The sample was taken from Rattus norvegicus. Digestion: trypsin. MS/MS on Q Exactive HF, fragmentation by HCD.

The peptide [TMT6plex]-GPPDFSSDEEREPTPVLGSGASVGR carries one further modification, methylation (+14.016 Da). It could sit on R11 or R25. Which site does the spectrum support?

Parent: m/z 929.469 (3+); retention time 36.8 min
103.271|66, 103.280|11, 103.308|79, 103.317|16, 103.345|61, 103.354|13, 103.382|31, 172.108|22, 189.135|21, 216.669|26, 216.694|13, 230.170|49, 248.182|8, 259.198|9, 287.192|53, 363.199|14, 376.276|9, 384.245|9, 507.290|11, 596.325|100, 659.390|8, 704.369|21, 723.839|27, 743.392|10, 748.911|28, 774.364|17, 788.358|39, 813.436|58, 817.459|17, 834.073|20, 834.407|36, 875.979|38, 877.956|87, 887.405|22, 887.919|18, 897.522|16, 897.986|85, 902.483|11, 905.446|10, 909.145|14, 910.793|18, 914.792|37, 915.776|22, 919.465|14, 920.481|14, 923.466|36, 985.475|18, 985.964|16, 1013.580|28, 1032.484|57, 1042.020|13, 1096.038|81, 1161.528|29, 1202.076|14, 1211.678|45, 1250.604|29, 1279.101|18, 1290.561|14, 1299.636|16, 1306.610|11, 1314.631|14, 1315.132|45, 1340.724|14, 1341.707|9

The answer is R25, corresponding to [TMT6plex]-GPPDFSSDEEREPTPVLGSGASVGR[Methyl]. Supporting ion data: b12++ at 788.358, y11 at 1013.580 and y13 at 1211.678. Fit: R25, not R11.

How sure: 90%
Peak identities:
172.108,y1-NH3
189.135,y1
230.170,intact tag
259.198,a1
287.192,b1
384.245,b2
507.290,y11++
596.325,b4
704.369,y8
723.839,b11++
743.392,b5
748.911,y15++
788.358,b12++
813.436,y16++
817.459,y9
834.073,y24+++
834.407,y24+++ M+1
877.956,y17++
887.405,b14++
923.466,precursor-H2O+++
985.475,b16++
1013.580,y11
1032.484,b8
1042.020,b17++
1096.038,y21++
1161.528,b9
1202.076,y23++
1211.678,y13
1250.604,y24++
1290.561,b10
1299.636,b24++
1340.724,y14